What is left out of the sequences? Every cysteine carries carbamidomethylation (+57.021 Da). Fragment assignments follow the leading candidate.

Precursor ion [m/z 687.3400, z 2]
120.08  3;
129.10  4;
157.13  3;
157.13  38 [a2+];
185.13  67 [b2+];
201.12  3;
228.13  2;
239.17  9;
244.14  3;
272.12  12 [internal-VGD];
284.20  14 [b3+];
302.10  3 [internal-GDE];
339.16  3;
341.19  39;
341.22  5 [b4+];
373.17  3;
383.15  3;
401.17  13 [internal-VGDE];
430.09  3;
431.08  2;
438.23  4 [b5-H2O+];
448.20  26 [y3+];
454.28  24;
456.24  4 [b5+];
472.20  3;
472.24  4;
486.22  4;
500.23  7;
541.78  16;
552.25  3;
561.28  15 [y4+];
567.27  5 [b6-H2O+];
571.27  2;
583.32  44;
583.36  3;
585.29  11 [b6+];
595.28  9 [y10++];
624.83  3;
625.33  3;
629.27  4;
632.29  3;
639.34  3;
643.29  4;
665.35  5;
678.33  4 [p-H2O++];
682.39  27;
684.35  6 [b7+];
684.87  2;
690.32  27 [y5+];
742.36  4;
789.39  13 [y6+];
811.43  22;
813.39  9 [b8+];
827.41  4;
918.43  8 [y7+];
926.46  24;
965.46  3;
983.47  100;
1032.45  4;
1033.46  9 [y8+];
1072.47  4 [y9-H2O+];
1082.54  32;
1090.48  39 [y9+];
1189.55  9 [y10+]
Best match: ALVGDEVELP[+15.9949]CR, probability 75% or none of these, probability 25%

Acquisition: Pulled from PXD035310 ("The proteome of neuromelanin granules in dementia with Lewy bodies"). The biological source of the sample is Homo sapiens. Exploratory study of the proteome of neuromelanin granules and the surrounding substantia nigra tissue, isolated by laser microdissection from post-mortem brains of dementia with Lewy bodies cases and healthy controls. Global label-free data-dependent proteomics was validated by targeted parallel reaction monitoring. Protein cleavage by trypsin. Acquisition details: instrument Orbitrap Fusion Lumos, fragmentation HCD.